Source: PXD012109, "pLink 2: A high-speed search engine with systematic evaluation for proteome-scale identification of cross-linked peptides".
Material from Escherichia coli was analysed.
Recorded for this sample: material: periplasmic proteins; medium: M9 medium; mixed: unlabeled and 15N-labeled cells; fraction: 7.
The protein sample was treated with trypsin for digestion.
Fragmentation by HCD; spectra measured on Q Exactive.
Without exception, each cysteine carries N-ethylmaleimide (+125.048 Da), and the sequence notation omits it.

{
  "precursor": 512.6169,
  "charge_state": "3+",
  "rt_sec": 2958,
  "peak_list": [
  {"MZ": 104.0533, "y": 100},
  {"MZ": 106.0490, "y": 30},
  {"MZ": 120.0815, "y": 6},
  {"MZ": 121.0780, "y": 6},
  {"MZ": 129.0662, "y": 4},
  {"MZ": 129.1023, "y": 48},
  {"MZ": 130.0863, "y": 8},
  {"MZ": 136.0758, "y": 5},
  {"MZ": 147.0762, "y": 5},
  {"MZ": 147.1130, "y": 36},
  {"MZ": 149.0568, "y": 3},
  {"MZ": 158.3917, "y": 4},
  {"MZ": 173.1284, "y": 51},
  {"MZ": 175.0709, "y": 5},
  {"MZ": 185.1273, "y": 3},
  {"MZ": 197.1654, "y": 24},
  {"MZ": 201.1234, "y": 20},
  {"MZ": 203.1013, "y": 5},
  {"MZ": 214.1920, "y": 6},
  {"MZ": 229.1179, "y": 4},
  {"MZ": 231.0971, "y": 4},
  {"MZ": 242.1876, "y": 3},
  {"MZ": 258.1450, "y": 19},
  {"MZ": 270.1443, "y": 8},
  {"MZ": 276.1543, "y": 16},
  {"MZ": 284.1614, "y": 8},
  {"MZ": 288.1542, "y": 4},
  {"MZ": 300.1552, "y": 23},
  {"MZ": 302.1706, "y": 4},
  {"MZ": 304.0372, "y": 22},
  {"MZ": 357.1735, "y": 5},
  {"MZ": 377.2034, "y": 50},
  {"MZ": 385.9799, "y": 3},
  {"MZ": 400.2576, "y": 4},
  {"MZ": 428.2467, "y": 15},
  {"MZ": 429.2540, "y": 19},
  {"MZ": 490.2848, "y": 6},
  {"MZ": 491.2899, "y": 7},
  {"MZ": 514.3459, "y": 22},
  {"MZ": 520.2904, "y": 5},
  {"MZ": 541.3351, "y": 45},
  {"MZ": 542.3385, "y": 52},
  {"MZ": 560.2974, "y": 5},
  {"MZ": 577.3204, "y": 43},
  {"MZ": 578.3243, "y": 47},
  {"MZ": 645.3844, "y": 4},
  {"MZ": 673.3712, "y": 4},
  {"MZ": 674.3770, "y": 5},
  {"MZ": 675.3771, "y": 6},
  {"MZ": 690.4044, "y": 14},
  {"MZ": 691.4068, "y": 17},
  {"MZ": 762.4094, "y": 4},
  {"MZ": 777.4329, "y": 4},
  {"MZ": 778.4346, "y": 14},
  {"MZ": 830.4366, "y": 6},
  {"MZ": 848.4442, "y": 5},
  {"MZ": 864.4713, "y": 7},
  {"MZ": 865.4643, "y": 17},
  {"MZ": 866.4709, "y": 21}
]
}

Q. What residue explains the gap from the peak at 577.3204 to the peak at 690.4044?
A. The gap comes to 113.0840. The residue that fits is leucine or isoleucine (L/I), residue mass 113.0841.

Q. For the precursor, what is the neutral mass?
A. Applying (m/z − 1.00728) × 3 yields 1534.829 Da.

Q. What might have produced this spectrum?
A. KIDAIMSSLSITEK
Certainty: 0.99

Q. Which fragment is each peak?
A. 104.0533 imm M; 129.1023 y1-H2O; 130.0863 y1-NH3; 147.0762 internal-SS-CO; 147.1130 y1; 173.1284 internal-SL-CO; 175.0709 internal-SS; 185.1273 internal-AI; 201.1234 internal-SL; 203.1013 internal-TE-CO; 214.1920 a2; 229.1179 internal-ID; 231.0971 internal-TE; 242.1876 b2; 258.1450 y2-H2O; 270.1443 internal-SSL-H2O; 276.1543 y2; 284.1614 internal-SIT-H2O; 288.1542 internal-SSL; 300.1552 internal-IDA; 302.1706 internal-SIT; 377.2034 y3; 400.2576 a4; 428.2467 b4; 490.2848 y4; 541.3351 b5; 560.2974 y5-NH3; 577.3204 y5; 673.3712 y6-NH3; 690.4044 y6; 777.4329 y7; 864.4713 y8